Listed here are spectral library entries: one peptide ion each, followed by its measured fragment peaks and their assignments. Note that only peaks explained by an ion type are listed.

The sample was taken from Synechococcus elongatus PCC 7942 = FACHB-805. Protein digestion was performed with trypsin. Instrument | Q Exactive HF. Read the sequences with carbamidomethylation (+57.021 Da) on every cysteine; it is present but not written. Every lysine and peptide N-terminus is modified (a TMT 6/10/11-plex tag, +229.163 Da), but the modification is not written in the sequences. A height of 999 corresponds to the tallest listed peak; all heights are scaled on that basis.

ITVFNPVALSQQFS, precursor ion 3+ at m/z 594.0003
120.081/999 F immonium;
804.482/493 b5;
543.371/288 b3;
690.439/212 b4;
230.170/205 intact tag;
444.302/149 b2;
169.134/142 internal PV-CO;
216.098/100 internal SQ;
343.254/83 b1;
268.166/82 internal PVA;
262.119/81 internal FN;
253.118/70 y2;
197.129/68 internal PV;
515.375/51 a3;
157.134/45 internal AL-CO;
776.488/40 a5;
525.360/37 b3-H2O;
344.157/36 internal SQQ;
315.259/35 a1;
185.129/34 internal AL;
257.124/30 internal QQ;
1071.641/27 b8;
201.123/27 internal TV;
1000.605/26 b7;
235.108/26 y2-H2O;
363.167/23 y3-H2O;
198.087/22 internal SQ-H2O;
272.160/20 internal ALS
ID confidence: firm, 99%